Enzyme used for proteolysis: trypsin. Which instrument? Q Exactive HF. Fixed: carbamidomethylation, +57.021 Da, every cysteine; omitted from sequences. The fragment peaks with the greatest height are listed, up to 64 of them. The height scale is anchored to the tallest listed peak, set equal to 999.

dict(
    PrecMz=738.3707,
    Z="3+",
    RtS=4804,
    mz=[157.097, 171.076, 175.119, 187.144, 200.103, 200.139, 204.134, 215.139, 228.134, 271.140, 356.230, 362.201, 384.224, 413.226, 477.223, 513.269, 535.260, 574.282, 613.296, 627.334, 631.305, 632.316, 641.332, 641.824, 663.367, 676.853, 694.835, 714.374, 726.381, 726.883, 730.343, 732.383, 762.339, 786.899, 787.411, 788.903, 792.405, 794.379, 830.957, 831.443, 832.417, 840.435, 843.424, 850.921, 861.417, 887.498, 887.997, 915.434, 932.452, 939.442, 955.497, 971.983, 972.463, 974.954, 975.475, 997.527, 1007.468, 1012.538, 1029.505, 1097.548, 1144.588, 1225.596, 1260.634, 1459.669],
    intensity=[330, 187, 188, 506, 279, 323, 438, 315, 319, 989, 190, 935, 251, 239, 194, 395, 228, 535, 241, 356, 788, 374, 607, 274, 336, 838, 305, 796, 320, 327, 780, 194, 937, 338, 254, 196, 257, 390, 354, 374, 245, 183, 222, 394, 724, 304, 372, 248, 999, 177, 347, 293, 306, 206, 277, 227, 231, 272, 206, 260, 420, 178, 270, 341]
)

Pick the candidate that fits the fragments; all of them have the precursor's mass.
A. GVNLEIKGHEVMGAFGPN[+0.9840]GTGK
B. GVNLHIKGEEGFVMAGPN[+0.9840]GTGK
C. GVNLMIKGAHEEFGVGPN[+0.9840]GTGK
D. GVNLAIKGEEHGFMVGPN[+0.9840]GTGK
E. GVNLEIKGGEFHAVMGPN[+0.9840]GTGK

Candidate E.

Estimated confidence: confident, 98%
Fragment matches: 932.452 -> y10 | 271.140 -> b3 | 762.339 -> y8 | 362.201 -> y4 | 676.853 -> b13²⁺ | 631.305 -> y7 | 730.343 -> y15²⁺ | 861.417 -> y9 | 641.332 -> b12²⁺ | 574.282 -> y6 | 204.134 -> y2 | 1144.588 -> b11 | 513.269 -> b5 | 850.921 -> y17²⁺ | 794.379 -> y16²⁺ | 632.316 -> b12-H2O²⁺ | 1459.669 -> y15 | 157.097 -> b2 | 726.883 -> b14²⁺+i | 200.139 -> int NL-CO | 726.381 -> b14²⁺ | 228.134 -> int NL | 971.983 -> y19²⁺ | 384.224 -> b4 | 915.434 -> y18²⁺ | 613.296 -> y7-H2O | 535.260 -> y11²⁺ | 997.527 -> b10 | 477.223 -> y5 | 356.230 -> a4